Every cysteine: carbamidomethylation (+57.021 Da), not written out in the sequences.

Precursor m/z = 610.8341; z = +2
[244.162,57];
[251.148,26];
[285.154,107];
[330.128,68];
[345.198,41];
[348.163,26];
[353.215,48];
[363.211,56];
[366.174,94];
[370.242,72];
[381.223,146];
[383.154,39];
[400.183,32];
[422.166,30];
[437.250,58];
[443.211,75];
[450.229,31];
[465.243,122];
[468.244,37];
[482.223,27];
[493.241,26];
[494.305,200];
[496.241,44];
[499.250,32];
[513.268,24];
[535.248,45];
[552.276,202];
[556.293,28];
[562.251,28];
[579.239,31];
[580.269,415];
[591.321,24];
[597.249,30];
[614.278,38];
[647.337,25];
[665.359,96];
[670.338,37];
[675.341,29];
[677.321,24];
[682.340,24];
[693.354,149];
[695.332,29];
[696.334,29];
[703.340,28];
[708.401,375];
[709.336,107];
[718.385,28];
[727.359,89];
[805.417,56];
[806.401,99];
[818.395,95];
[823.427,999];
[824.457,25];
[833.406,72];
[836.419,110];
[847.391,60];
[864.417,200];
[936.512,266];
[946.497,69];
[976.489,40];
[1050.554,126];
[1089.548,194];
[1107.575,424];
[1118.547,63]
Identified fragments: {"244.162": "y2", "251.148": "LH internal", "285.154": "b3", "330.128": "DVD internal", "363.211": "y3-H2O", "366.174": "DLH internal", "381.223": "y3", "400.183": "GNID internal", "443.211": "IDVD internal", "465.243": "VDLH internal", "494.305": "y4", "496.241": "b5-NH3", "513.268": "b5", "591.321": "y5-H2O", "708.401": "y6", "727.359": "b7", "805.417": "y7-H2O", "806.401": "y7-NH3", "823.427": "y7", "936.512": "y8", "1050.554": "y9", "1107.575": "y10"}
Ranking: {"IGNIDVDLHPK": 0.99}
Calculated mass: 1219.6561 Da | Mass error: -2.0 ppm | Matched intensity: 55% | Bond coverage: 8 of 10 | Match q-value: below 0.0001 | Measured neutral mass: 1219.654 Da

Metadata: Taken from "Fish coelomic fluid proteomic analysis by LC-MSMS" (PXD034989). Digestion was done with trypsin. Analysis was carried out on timsTOF Pro.